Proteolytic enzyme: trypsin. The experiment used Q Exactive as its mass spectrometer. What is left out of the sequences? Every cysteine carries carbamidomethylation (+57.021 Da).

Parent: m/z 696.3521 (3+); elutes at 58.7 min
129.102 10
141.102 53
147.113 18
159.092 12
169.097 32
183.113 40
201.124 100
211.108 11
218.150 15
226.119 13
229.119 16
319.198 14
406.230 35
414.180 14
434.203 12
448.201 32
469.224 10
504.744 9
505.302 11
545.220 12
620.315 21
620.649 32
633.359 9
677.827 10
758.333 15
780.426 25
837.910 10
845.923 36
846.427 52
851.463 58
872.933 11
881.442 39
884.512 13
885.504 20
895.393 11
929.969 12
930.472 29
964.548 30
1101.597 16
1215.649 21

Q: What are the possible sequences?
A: EVPAGGMMVNHLAFQVSTAK [0.99]

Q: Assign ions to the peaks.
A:
ion	m/z
y1	147.113
y2	218.150
y3	319.198
y4	406.230
y5	505.302
y6	633.359
y7	780.426
y8	851.463
y9	964.548
y10	1101.597
y11	1215.649
y16 2+	845.923
y17 2+	881.442
y18 2+	929.969
y18 3+	620.315
b2	229.119
y1-H2O	129.102
y17-NH3 2+	872.933
b2-H2O	211.108
a2	201.124
int PA-CO	141.102
int PA	169.097
int PAG	226.119
int PAGGM	414.180
int PAGGMM	545.220
y18 3+ isotope	620.649
y16 2+ isotope	846.427